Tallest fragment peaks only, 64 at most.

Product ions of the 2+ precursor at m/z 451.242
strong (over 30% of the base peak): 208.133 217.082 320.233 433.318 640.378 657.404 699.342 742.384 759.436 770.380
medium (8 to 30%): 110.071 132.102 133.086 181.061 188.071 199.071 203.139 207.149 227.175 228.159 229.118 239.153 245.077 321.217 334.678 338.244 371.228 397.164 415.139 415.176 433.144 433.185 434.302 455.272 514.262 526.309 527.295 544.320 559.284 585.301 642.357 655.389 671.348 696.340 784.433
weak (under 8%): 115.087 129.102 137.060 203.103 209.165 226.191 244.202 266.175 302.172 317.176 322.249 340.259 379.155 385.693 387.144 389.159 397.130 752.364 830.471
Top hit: DELRANAL (near certain)
Modified residues: none | Formula: C37H64N12O14 | Intensity explained: 42% | Bond coverage: 6 of 7 | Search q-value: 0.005 | Organism: Homo sapiens | Neutral mass: 900.469 Da | Residues whose order the peaks leave open: D1-E2
Assigned peaks:
y1 132.102
y2 203.139
a2 217.082
b2 245.077
b7²⁺ 385.693
internal LRAN 455.272
b4 514.262
y5-NH3 527.295
y5 544.320
b5 585.301
y6-NH3 640.378
y6 657.404
a6 671.348
b6 699.342
a7 742.384
b7-H2O 752.364
b7 770.380

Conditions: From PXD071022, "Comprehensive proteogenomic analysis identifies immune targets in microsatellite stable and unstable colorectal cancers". The sample was sourced from Homo sapiens. Recorded for this sample: material: primary tumor tissue (large intestine); clinical group: colorectal adenocarcinoma; extract: HLA class I peptides (W6/32 immunoprecipitation). Keep in mind that nobody digested this sample with a protease before measuring it. The instrument was Orbitrap Ascend.